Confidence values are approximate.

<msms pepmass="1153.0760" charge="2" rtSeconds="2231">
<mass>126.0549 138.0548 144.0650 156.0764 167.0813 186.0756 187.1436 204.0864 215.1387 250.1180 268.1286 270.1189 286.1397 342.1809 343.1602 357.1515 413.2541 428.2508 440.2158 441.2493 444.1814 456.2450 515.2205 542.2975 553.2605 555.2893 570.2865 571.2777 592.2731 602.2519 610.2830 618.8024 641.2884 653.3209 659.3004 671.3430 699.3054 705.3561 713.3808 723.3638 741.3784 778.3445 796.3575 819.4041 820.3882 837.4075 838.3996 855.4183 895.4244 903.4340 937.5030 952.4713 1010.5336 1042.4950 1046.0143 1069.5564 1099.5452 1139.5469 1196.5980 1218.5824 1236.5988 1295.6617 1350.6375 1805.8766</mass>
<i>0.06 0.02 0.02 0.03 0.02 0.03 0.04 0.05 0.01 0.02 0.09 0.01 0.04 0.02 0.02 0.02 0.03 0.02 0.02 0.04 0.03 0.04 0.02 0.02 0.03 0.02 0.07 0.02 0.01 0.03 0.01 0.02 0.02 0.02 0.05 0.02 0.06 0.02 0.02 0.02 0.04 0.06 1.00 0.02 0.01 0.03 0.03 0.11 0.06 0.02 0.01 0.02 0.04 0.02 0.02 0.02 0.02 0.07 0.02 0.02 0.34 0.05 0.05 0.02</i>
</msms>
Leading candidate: TIPSTPTSGINPPFVPPSASSGGH
Confidence: 99%
Modifications: none | Molecular formula: C102H157N27O34 | Theoretical neutral mass: 2304.1386 Da | Precursor mass error: -0.5 ppm | Cleavages seen: 15 of 23 | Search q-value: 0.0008 | Observed mass: 2304.137 Da
Peaks accounted for: 156.0764 [y1], 270.1189 [y3], 357.1515 [y4], 444.1814 [y5], 515.2205 [y6], 602.2519 [y7], 699.3054 [y8], 796.3575 [y9], 895.4244 [y10], 1042.4950 [y11], 1139.5469 [y12], 1236.5988 [y13], 618.8024 [y13++], 1350.6375 [y14], 1805.8766 [y19], 1046.0143 [y22++], 215.1387 [b2], 1069.5564 [b11], 778.3445 [y9-H2O], 1218.5824 [y13-H2O], 723.3638 [y15-H2O++], 937.5030 [b10-H2O], 187.1436 [a2], 268.1286 [internal-PST-H2O], 286.1397 [internal-PST], 342.1809 [internal-PPF], 343.1602 [internal-PTSG], 440.2158 [internal-PPSAS], 441.2493 [internal-PPFV], 456.2450 [internal-PTSGI], 570.2865 [internal-PTSGIN]

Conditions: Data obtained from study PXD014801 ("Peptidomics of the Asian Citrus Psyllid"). Organism: Diaphorina citri. Which protease was used? None; the peptides were measured undigested. Which instrument? Orbitrap Fusion Lumos.